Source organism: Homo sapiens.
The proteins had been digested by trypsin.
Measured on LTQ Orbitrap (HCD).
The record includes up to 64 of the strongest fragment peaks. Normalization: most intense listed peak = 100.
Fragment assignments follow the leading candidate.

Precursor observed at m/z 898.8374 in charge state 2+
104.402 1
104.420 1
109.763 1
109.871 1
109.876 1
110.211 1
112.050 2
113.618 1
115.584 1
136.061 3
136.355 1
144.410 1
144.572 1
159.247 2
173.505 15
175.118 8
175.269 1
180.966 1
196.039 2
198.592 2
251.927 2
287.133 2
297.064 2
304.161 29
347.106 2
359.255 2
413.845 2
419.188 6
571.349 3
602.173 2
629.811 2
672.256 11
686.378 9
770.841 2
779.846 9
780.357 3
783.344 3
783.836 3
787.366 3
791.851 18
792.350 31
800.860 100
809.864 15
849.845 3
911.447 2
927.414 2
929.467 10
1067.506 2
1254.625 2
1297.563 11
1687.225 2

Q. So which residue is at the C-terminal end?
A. R, arginine.

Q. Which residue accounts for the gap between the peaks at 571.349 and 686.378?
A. Gap: 115.029 | Match: aspartate (D) | Residue mass: 115.027

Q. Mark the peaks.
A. y1 175.118, y2 304.161, y3 419.188, b3 571.349, b4 686.378, b6 929.467, y2-NH3 287.133, b6-H2O 911.447, precursor-H3PO4(2+) 849.845

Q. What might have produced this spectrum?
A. [TMT6plex]-ANRDQDS[Phospho]S[Phospho]DDER
ID confidence: confident, 99%

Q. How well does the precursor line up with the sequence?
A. Theoretical m/z 898.8380; mass error -0.7 ppm.

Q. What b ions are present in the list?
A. b3, b4 and b6.